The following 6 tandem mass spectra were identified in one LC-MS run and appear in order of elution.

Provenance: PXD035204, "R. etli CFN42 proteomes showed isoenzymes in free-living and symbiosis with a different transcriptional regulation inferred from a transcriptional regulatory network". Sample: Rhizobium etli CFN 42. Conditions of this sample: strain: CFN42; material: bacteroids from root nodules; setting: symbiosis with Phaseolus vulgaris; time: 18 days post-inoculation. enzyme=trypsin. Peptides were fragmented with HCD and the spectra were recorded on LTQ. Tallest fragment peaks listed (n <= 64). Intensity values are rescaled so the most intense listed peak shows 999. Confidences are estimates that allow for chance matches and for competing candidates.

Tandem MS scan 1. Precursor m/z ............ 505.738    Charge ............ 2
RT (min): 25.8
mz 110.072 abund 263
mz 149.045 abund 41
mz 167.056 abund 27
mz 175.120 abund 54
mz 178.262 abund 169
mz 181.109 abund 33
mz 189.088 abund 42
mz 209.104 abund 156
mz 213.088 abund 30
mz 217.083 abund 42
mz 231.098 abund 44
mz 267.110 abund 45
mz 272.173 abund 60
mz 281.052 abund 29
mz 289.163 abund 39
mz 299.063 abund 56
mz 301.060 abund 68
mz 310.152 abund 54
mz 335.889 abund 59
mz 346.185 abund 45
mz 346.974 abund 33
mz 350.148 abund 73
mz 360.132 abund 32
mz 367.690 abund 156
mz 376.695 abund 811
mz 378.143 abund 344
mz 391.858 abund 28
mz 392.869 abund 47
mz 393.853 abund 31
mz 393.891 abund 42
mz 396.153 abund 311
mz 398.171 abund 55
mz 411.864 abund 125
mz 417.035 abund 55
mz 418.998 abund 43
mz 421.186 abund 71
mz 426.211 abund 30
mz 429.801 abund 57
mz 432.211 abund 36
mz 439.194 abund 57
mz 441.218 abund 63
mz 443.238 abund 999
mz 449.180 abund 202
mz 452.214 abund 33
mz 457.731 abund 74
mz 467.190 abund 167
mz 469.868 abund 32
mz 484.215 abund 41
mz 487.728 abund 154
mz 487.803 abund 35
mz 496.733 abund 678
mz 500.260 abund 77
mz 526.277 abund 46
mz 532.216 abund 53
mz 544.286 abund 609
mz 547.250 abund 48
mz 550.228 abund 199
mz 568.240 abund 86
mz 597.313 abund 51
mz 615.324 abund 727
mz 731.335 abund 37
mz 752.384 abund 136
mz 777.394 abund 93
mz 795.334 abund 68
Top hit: EEHATPGGGR (confidence 99%)
Formula: C40H63N15O16
Calculated mass: 1009.4577 Da
Precursor neutral mass: 1009.461 Da
Explained peaks: 443.24 (y5); 376.70 (y8²⁺); 615.32 (y7); 496.73 (precursor-H2O²⁺); 544.29 (y6); 378.14 (b3-H2O); 396.15 (b3); 110.07 (H immonium); 449.18 (b4-H2O); 550.23 (b5-H2O); 467.19 (b4); 367.69 (y8-H2O²⁺); 209.10 (int(HA)); 752.38 (y8); 568.24 (b5); 441.22 (y9²⁺); 439.19 (a4); 175.12 (y1); 310.15 (int(HAT)); 597.31 (y7-H2O); 526.28 (y6-H2O); 346.19 (y4); 267.11 (int(EH)); 231.10 (a2); 289.16 (y3); 432.21 (y9-H2O²⁺); 181.11 (int(HA-CO)); 426.21 (y5-NH3)

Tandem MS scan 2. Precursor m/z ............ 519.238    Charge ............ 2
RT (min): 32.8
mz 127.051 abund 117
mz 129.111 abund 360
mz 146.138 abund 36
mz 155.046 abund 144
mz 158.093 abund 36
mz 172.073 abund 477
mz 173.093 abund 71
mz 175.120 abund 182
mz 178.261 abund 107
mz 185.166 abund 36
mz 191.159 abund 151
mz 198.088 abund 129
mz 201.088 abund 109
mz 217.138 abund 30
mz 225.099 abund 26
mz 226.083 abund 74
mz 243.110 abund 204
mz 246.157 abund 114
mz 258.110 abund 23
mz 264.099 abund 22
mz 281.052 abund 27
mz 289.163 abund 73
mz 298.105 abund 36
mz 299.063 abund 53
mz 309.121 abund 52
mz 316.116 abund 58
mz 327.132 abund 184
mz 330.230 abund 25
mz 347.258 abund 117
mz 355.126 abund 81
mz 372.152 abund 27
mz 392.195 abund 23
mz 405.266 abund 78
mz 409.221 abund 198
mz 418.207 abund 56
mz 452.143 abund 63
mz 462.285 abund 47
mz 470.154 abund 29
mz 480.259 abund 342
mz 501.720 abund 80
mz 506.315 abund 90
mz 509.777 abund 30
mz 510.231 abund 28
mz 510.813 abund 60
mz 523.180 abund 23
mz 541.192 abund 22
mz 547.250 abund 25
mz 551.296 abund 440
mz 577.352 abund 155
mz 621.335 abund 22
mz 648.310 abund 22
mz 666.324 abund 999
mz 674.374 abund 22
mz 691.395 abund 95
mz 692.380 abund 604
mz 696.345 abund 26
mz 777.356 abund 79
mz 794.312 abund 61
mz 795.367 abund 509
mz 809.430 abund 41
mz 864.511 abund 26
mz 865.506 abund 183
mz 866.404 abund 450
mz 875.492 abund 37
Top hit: GNAEDAAYAR (confidence 99%)
Formula: C42H64N14O17
Calculated mass: 1036.4574 Da
Precursor neutral mass: 1036.461 Da
Explained peaks: 666.32 (y6); 795.37 (y7); 172.07 (b2); 866.40 (y8); 551.30 (y5); 480.26 (y4); 243.11 (b3); 409.22 (y3); 175.12 (y1); 155.05 (b2-NH3); 246.16 (y2); 201.09 (int(AE)); 355.13 (b4-NH3); 777.36 (y7-H2O); 226.08 (b3-NH3); 173.09 (int(AE-CO)); 316.12 (int(AED)); 298.11 (int(AED-H2O)); 158.09 (y1-NH3); 470.15 (b5-NH3); 510.23 (precursor-H2O²⁺); 372.15 (b4); 225.10 (b3-H2O); 258.11 (int(DAA)); 392.20 (y3-NH3); 541.19 (b6-NH3); 648.31 (y6-H2O)
Probable second peptide in the scan: IVGHDVTNGNEEGGR (3+), giving 289.16 (y3); 418.21 (y4); 547.25 (y5); 621.34 (b6)

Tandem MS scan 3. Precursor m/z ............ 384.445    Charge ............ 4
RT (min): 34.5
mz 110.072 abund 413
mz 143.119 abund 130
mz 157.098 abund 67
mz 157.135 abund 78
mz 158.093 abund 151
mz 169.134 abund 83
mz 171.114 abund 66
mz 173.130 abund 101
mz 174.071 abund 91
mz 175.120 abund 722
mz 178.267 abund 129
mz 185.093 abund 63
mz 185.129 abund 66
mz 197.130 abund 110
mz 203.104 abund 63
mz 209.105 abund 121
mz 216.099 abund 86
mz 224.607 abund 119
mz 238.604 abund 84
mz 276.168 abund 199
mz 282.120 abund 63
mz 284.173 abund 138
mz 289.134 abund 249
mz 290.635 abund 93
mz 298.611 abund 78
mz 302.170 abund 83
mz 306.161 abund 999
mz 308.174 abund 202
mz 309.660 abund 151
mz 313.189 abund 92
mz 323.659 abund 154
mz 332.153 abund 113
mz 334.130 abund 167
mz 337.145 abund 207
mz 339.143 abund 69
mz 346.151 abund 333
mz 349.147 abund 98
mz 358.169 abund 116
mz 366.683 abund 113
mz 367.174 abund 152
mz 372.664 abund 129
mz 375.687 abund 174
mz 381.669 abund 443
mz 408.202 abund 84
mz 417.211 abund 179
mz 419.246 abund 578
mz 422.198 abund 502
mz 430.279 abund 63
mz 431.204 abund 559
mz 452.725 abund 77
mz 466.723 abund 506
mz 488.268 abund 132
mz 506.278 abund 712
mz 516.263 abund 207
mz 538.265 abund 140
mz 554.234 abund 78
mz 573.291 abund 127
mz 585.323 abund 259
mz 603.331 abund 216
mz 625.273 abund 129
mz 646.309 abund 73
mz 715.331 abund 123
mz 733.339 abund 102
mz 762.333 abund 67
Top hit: VAHGGSHSQAPSLMR (confidence 99%)
Formula: C63H103N23O20S
Calculated mass: 1533.7470 Da
Precursor neutral mass: 1533.751 Da
Explained peaks: 306.16 (y2); 175.12 (y1); 506.28 (y4); 419.25 (y3); 431.20 (b9²⁺); 466.72 (b10²⁺); 422.20 (b9-H2O²⁺); 110.07 (H immonium); 585.32 (y5-H2O); 289.13 (y2-NH3); 603.33 (y5); 308.17 (b3); 323.66 (b7²⁺); 367.17 (b8²⁺); 158.09 (y1-NH3); 488.27 (y4-H2O); 143.12 (a2); 715.33 (b8-H2O); 209.11 (int(AH)); 358.17 (b8-H2O²⁺); 733.34 (b8); 216.10 (int(SQ)); 302.17 (y5²⁺); 646.31 (b7); 339.14 (int(HGGS)); 157.10 (int(PS-CO)); 171.11 (b2); 185.09 (int(PS)); 282.12 (int(GSH))

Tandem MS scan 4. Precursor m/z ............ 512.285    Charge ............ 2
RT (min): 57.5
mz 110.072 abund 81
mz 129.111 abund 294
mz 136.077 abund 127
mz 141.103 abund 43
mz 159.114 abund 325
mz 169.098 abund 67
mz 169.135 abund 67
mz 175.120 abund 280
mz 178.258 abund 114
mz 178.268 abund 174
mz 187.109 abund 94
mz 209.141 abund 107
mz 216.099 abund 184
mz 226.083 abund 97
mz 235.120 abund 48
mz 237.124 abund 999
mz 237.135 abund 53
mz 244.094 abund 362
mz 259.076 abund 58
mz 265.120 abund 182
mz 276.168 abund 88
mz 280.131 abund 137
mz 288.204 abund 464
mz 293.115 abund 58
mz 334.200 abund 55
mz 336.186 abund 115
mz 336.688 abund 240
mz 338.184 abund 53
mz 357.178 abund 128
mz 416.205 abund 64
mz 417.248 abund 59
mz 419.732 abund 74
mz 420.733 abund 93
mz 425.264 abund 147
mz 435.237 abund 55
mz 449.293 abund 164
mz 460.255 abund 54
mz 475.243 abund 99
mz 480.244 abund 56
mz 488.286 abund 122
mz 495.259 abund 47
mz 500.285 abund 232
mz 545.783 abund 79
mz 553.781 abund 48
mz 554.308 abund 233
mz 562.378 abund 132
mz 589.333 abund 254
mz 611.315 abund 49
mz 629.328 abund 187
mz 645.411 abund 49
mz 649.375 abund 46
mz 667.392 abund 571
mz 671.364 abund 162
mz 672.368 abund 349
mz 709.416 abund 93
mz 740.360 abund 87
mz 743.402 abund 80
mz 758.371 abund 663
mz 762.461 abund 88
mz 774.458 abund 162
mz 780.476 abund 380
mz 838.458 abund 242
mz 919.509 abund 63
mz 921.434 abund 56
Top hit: NEILEHIR (confidence 99%)
Formula: C44H74N14O14
Calculated mass: 1022.5509 Da
Precursor neutral mass: 1022.555 Da
Explained peaks: 667.39 (y5); 288.20 (y2); 780.48 (y6); 244.09 (b2); 175.12 (y1); 554.31 (y4); 216.10 (a2); 425.26 (y3); 357.18 (b3); 226.08 (b2-H2O); 762.46 (y6-H2O); 110.07 (H immonium); 334.20 (y5²⁺); 649.38 (y5-H2O)

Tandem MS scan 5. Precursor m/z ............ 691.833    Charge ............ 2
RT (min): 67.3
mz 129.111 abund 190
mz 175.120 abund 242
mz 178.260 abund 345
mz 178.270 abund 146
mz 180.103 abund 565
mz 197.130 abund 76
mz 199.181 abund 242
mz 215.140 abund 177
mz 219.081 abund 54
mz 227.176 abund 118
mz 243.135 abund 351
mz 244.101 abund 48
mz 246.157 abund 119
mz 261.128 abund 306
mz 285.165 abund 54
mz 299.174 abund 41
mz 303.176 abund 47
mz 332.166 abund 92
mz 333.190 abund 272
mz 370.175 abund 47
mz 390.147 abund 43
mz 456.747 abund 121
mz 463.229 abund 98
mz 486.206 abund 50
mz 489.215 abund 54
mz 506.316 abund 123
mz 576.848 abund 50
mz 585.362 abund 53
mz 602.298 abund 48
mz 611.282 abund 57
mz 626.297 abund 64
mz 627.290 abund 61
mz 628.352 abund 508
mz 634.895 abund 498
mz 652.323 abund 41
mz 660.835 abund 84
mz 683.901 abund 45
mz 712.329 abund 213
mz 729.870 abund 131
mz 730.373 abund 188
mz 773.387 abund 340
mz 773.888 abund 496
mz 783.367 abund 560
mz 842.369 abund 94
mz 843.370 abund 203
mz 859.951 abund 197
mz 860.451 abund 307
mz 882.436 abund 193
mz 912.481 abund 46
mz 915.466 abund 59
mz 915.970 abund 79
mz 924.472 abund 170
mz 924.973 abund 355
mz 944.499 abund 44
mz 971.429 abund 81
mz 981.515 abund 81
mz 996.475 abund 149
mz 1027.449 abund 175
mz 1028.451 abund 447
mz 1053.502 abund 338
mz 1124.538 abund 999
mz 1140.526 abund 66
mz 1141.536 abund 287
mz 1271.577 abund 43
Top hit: IEIGQESYGGSSR (confidence 90%)
Formula: C57H91N17O23
Calculated mass: 1381.6474 Da
Precursor neutral mass: 1381.651 Da
Explained peaks: 243.14 (b2); 175.12 (y1); 215.14 (a2); 1027.45 (y10); 463.23 (y5); 842.37 (y8); 1140.53 (y11); 626.30 (y6)
Probable second peptide in the scan: IM(ox)AGNVATYDGTR (2+), giving 261.13 (b2); 332.17 (b3); 333.19 (y3); 602.30 (b6); 611.28 (y5); 712.33 (y6); 783.37 (y7); 882.44 (y8); 996.48 (y9); 1053.50 (y10); 1124.54 (y11); 1271.58 (y12)

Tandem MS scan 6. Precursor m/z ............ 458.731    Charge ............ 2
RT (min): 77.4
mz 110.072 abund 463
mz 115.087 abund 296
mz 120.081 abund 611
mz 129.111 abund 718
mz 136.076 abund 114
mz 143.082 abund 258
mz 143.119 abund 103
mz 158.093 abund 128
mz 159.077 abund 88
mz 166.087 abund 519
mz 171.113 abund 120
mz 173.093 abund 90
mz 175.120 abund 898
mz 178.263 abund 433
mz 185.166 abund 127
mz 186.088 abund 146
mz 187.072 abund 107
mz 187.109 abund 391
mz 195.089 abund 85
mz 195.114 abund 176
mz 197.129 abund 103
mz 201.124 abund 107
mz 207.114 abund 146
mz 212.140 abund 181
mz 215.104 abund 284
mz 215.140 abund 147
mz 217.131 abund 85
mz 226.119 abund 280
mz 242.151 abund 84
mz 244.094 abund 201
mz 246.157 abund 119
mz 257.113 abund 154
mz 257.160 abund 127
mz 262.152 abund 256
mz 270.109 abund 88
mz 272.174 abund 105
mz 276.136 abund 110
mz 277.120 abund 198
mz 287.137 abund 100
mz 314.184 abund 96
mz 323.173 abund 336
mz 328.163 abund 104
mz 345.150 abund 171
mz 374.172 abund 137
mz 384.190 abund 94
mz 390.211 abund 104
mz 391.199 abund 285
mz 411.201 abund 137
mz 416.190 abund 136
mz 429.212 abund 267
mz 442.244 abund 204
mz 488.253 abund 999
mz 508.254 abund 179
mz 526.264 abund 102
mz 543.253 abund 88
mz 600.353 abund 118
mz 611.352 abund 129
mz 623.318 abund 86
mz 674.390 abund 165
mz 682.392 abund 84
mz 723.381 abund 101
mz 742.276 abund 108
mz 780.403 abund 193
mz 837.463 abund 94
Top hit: AAGQTPPQF (confidence 99%)
Formula: C41H61N11O13
Calculated mass: 915.4450 Da
Precursor neutral mass: 915.447 Da
Explained peaks: 488.25 (y4); 120.08 (F immonium); 166.09 (y1); 323.17 (int(PPQ)); 115.09 (a2); 391.20 (y3); 429.21 (b5); 143.08 (b2); 277.12 (y2-NH3); 508.25 (b6-H2O); 374.17 (y3-NH3); 411.20 (b5-H2O); 276.14 (y2-H2O); 328.16 (b4); 526.26 (b6); 287.14 (int(GQT)); 384.19 (int(GQTP)); 623.32 (b7)